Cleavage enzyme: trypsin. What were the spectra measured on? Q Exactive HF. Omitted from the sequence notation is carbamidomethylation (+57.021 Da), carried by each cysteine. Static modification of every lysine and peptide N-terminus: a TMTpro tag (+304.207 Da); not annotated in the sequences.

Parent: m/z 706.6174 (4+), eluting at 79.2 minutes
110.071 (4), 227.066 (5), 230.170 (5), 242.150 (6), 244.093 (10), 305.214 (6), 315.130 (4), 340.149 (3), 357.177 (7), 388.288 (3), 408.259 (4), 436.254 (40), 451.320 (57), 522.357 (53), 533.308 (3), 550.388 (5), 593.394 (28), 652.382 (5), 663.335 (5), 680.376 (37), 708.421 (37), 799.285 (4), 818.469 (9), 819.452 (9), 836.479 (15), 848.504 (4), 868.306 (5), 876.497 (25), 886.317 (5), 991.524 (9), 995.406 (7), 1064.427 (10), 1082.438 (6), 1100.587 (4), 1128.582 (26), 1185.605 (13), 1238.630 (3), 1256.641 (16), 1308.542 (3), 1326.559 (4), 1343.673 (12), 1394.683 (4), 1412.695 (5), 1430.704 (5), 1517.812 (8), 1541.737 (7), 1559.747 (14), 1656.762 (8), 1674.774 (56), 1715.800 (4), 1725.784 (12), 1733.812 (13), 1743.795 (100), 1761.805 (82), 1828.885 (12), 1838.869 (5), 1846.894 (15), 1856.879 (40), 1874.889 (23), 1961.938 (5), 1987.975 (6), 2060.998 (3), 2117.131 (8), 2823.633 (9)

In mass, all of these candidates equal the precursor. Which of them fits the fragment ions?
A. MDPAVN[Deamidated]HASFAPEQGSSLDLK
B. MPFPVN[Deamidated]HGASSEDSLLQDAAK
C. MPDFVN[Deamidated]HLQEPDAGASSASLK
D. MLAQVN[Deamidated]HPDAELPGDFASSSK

B = MPFPVN[Deamidated]HGASSEDSLLQDAAK.

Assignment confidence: high, 99%
Fragment annotation: 451.320 = y1 | 522.357 = y2 | 593.394 = y3 | 708.421 = y4 | 836.479 = y5 | 436.254 = b1 | 533.308 = b2 | 680.376 = b3 | 876.497 = b5 | 991.524 = b6 | 1128.582 = b7 | 1185.605 = b8 | 1256.641 = b9 | 1343.673 = b10 | 1430.704 = b11 | 1559.747 = b12 | 1674.774 = b13 | 1761.805 = b14 | 1874.889 = b15 | 1987.975 = b16 | 818.469 = y5-H2O | 819.452 = y5-NH3 | 1238.630 = b9-H2O | 663.335 = b10-H2O++ | 1412.695 = b11-H2O | 1541.737 = b12-H2O | 1656.762 = b13-H2O | 1743.795 = b14-H2O | 1856.879 = b15-H2O | 408.259 = a1 | 652.382 = a3 | 848.504 = a5 | 1100.587 = a7 | 1733.812 = a14 | 1846.894 = a15 | 242.150 = internal LQ | 244.093 = internal QD | 315.130 = internal QDA | 357.177 = internal LQD | 110.071 = imm H | 305.214 = tag ion